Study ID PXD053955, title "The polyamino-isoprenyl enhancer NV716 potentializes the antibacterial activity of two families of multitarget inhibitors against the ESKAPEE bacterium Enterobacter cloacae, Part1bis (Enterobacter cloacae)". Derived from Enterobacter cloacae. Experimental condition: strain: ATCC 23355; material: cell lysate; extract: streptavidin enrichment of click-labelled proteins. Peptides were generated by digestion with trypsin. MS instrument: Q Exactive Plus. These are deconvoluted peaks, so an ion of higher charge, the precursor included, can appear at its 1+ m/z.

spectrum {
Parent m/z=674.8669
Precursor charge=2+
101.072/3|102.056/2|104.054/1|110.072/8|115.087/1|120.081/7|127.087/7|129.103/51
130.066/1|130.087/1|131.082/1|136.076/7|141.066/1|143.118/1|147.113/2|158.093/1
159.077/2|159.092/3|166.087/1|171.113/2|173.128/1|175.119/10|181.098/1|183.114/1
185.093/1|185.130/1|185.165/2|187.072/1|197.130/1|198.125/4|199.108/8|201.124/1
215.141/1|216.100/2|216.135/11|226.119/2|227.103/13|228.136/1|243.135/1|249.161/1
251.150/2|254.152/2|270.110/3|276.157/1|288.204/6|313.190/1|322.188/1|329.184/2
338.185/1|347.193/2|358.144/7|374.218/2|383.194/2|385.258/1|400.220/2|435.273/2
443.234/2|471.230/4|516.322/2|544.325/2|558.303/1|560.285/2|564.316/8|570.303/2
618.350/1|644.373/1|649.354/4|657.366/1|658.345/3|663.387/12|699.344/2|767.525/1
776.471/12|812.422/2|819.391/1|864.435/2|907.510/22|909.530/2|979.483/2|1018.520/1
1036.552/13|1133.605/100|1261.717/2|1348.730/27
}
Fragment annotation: 175.119 y1+, 322.188 y2+, 435.273 y3+, 564.316 y4+, 663.387 y5+, 776.471 y6+, 907.510 y7+, 1036.552 y8+, 1133.605 y9+, 216.135 b2+, 313.190 b3+, 158.093 y1-NH3+, 558.303 y9-H2O++, 198.125 b2-H2O+, 199.108 b2-NH3+, 1348.730 p+, 215.141 EL-CO internal, 227.103 PE internal, 243.135 EL internal, 358.144 PEM internal, 471.230 PEML internal, 699.344 PEMLVE internal, 102.056 immonium E, 104.054 immonium M, 120.081 immonium F
Proposed sequence: SKPEMLVELFR
ID confidence: confident, 99%
Mods: none; Molecular formula: C61H101N15O17S; Monoisotopic mass: 1347.7221 Da; Precursor error: -2.1 ppm; Share of listed intensity explained: 62%; Bonds covered: 9 of 10; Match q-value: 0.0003; Precursor neutral mass: 1347.719 Da